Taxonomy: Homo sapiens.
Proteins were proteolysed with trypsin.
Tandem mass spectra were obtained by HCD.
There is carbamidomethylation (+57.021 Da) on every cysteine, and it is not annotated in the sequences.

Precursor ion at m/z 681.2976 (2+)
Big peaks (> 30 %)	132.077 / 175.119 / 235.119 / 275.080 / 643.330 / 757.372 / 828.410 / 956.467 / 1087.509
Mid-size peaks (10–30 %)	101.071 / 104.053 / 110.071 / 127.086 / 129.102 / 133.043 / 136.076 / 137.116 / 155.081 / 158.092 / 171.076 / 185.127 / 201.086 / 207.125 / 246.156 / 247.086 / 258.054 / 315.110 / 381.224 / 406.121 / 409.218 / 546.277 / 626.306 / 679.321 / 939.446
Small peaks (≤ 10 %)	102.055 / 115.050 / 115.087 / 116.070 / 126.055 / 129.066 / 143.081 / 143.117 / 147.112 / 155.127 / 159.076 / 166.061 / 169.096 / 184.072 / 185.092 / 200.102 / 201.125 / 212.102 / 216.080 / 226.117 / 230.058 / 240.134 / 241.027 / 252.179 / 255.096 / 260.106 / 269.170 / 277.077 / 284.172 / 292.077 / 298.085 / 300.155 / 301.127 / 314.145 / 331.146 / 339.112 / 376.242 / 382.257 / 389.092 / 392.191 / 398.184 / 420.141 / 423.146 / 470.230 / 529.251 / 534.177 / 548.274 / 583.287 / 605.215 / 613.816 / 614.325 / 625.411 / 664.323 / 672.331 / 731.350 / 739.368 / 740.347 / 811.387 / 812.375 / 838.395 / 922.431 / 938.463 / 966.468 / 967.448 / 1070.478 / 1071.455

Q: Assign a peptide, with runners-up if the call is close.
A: NCMQANPHYAR
Match confidence: near certain

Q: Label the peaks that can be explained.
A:
y1	175.119
y2	246.156
y3	409.218
y4	546.277
y5	643.330
y6	757.372
y7	828.410
y8	956.467
y9	1087.509
b2	275.080
b3	406.121
b4	534.177
b5	605.215
y1-NH3	158.092
y3-NH3	392.191
y4-NH3	529.251
y5-NH3	626.306
y6-NH3	740.347
y7-NH3	811.387
y8-NH3	939.446
y9-NH3	1070.478
b2-NH3	258.054
b3-NH3	389.092
a2	247.086
internal QA	200.102
internal PH-CO	207.125
internal NP	212.102
internal PH	235.119
internal MQ	260.106
internal CM	292.077
internal HY	301.127
internal QAN	314.145
internal PHY	398.184
immonium Q	101.071
immonium M	104.053
immonium H	110.071
immonium C(cam)	133.043
immonium Y	136.076

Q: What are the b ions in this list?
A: b2, b3, b4 and b5.